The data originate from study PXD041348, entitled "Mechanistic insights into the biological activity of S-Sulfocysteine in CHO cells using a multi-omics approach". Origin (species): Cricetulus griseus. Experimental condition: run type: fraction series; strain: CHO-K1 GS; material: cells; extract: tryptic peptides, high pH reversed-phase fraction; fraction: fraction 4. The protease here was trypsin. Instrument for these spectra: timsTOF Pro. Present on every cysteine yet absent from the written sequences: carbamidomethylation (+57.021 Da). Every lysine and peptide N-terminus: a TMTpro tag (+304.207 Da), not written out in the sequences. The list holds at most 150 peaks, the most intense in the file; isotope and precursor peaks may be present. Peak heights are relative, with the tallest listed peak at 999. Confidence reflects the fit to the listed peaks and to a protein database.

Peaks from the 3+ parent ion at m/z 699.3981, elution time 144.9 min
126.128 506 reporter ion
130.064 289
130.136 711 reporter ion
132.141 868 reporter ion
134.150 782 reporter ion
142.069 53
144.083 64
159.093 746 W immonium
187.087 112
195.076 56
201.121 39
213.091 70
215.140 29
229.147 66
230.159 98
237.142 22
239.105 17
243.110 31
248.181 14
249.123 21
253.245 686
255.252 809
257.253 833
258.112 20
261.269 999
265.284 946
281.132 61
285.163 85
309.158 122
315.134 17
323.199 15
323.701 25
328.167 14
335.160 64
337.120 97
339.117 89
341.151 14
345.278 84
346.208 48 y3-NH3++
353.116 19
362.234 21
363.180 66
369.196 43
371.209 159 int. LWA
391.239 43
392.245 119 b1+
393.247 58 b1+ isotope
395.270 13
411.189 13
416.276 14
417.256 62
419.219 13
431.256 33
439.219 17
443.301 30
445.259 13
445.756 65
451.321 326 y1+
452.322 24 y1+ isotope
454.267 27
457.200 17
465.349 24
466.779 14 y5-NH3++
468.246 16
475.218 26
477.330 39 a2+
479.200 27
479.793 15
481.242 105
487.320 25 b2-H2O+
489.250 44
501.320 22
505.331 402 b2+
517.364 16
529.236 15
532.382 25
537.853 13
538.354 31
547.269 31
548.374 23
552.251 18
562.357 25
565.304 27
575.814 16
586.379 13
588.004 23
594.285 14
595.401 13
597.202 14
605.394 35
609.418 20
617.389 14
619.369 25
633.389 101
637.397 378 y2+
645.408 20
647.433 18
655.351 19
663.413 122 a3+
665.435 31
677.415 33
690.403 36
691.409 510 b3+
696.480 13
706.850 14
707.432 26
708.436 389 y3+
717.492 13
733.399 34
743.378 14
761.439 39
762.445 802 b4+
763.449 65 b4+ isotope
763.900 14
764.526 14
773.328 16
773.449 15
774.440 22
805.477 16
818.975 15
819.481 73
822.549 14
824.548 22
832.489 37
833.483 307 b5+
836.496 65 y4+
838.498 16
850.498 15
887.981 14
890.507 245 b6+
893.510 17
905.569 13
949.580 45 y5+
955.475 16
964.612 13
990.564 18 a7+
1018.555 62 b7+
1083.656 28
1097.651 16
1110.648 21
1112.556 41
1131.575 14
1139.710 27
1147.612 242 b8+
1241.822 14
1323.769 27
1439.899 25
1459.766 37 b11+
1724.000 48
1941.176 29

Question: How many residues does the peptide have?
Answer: Residue count: 13.

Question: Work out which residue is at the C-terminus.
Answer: Lysine (K)

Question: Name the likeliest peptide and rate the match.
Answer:
- SLWAAGQELQAWK (prob. 0.99)

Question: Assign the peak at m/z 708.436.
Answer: You are looking at y3+ at m/z 708.436, which corresponds to the last 3 residues (AWK), charge 1+.

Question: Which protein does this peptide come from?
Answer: Triokinase/FMN cyclase (Tkfc, G3II70), residues 498 to 510; the same sequence is also encoded elsewhere (other genes: 1).

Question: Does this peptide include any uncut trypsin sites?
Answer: No missed sites.

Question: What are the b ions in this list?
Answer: b1, b2, b3, b4, b5, b6, b7, b8 and b11.